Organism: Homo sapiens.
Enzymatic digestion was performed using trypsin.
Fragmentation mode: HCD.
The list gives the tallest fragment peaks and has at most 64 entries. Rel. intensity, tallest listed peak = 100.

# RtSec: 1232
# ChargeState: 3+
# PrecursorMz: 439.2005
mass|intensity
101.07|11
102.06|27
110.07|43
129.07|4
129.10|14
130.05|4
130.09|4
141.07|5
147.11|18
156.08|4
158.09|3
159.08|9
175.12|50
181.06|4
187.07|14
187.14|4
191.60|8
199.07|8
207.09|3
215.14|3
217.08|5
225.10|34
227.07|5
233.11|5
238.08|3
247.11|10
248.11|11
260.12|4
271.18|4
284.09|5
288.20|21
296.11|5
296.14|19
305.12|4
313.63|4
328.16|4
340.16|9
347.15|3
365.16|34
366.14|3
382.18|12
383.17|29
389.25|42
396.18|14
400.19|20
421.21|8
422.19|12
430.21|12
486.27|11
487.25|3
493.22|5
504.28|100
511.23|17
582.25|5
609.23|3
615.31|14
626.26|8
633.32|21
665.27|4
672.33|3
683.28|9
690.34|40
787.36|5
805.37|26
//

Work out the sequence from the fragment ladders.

Precursor neutral mass is 1314.580 Da (m/z 439.2005, charge state 3+).

y series, C-terminal end first, starting from the mass of water plus a proton (19.018):
y1 175.12: +156.10 = R
y2 288.20: +113.08 = L/I
y3 389.25: +101.05 = T
y4 504.28: +115.03 = D
y5 633.32: +129.04 = possibly E
y6 690.34: +57.02 = G
y7 805.37: +115.03 = D
MH+ minus the last y ion: 510.22 = unidentified residues

The b-ion series, read from the N-terminus, with a start of 1.007 (one proton):
b2 225.10: +224.09 = a mass that would fit H + S
b3 296.14: +71.04 = A
b4 383.17: +87.03 = S
b5 511.23: +128.06 = Q
b6 626.26: +115.03 = D
b7 683.28: +57.02 = G

Partial sequence: [224.09]ASQDG[129.04]DTLR. Leu and Ile weigh the same, so both are written L.

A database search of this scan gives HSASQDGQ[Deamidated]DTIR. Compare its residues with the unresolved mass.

HS weighs 224.091, for the gap of 224.09.
Q[Deamidated] weighs 129.043, for the gap of 129.04.
The peptide's calculated mass is 1314.580 Da.

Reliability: near certain
Fragment matches: 101.07 is Imm-Q; 110.07 is Imm-H; 141.07 is SA-H2O internal; 158.09 is y1-NH3; 159.08 is SA internal; 175.12 is y1; 187.07 is GQ[Deamidated] internal; 187.14 is TI-CO internal; 199.07 is DT-H2O internal; 207.09 is b2-H2O; 215.14 is TI internal; 217.08 is DT internal; 225.10 is b2; 247.11 is b5-H2O++; 271.18 is y2-NH3; 288.20 is y2; 296.14 is b3; 305.12 is b6-NH3++; 313.63 is b6++; 365.16 is b4-H2O; 383.17 is b4; 389.25 is y3; 486.27 is y4-H2O; 487.25 is y4-NH3; 493.22 is b5-H2O; 504.28 is y4; 511.23 is b5; 609.23 is b6-NH3; 615.31 is y5-H2O; 626.26 is b6; 633.32 is y5; 665.27 is b7-H2O; 672.33 is y6-H2O; 683.28 is b7; 690.34 is y6; 787.36 is y7-H2O; 805.37 is y7